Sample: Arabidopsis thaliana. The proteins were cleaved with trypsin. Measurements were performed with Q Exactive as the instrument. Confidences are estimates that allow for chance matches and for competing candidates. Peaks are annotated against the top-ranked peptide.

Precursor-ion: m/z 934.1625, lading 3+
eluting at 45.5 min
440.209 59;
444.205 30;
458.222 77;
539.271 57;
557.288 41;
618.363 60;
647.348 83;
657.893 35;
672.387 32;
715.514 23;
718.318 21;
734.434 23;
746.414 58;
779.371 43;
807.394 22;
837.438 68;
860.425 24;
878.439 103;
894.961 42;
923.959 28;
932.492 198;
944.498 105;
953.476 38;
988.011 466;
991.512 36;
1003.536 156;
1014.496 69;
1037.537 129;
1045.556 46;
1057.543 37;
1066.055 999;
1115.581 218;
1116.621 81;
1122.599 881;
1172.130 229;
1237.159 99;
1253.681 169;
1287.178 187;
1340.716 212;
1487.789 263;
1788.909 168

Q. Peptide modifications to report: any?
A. No, there is none to report.

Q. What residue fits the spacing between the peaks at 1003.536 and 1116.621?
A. For a gap of 113.085, the match is leucine or isoleucine (L/I), with residue mass 113.084.

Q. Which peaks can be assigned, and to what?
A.
* 647.348 = y5
* 746.414 = y6
* 932.492 = y7
* 1003.536 = y8
* 1116.621 = y9
* 1253.681 = y10
* 1340.716 = y11
* 1487.789 = y12
* 837.438 = y14^2+
* 1788.909 = y15
* 894.961 = y15^2+
* 944.498 = y16^2+
* 988.011 = y17^2+
* 1037.537 = y18^2+
* 1066.055 = y19^2+
* 1122.599 = y20^2+
* 1172.130 = y21^2+
* 1287.178 = y23^2+
* 458.222 = b4
* 557.288 = b5
* 1057.543 = y19-NH3^2+
* 440.209 = b4-H2O

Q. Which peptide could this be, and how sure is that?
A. LNTEVLGVSVDSVFSHLAWVQTDRK
Confidence: 0.99

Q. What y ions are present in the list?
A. y5, y6, y7, y8, y9, y10, y11, y12, y14, y15, y16, y17, y18, y19, y20, y21 and y23.

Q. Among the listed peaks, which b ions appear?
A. b4 and b5.

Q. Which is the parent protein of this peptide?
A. 2-Cys peroxiredoxin BAS1, chloroplastic (BAS1, Q96291), residues 136 to 160; it is shared, with other genes numbering 5.